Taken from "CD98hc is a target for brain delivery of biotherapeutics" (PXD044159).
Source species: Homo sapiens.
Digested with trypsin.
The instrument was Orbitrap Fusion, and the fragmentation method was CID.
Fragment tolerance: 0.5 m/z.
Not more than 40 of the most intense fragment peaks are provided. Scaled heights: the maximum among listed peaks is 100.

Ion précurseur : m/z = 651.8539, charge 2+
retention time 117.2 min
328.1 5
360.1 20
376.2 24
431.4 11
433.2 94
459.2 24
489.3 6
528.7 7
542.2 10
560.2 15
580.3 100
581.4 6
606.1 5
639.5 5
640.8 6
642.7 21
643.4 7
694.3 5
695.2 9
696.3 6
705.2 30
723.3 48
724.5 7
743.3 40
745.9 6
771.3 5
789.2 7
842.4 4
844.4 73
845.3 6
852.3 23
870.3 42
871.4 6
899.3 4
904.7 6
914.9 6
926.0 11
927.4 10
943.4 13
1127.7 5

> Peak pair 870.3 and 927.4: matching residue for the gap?
Gap: 57.1 | Match: glycine (G) | Residue mass: 57.0

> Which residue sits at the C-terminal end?
That is lysine (K).

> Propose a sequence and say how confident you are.
MDLVTYFGK[+229.1629] - firm, 99%

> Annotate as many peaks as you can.
m/z 376.2: y1
m/z 433.2: y2
m/z 580.3: y3
m/z 743.3: y4
m/z 844.4: y5
m/z 943.4: y6
m/z 528.7: y7²⁺
m/z 360.1: b3
m/z 459.2: b4
m/z 560.2: b5
m/z 723.3: b6
m/z 870.3: b7
m/z 927.4: b8
m/z 542.2: b5-H2O
m/z 705.2: b6-H2O
m/z 852.3: b7-H2O
m/z 695.2: a6
m/z 842.4: a7
m/z 899.3: a8
m/z 642.7: precursor-H2O²⁺
m/z 581.4: y3 13C
m/z 724.5: b6 13C
m/z 845.3: y5 13C
m/z 871.4: b7 13C

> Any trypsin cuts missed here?
Zero missed sites.

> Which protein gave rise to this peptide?
2',3'-cyclic-nucleotide 3'-phosphodiesterase (CNP, P09543), residues 236 to 244.

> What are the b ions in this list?
b3, b4, b5, b6, b7 and b8.

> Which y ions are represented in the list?
y1, y2, y3, y4, y5, y6 and y7.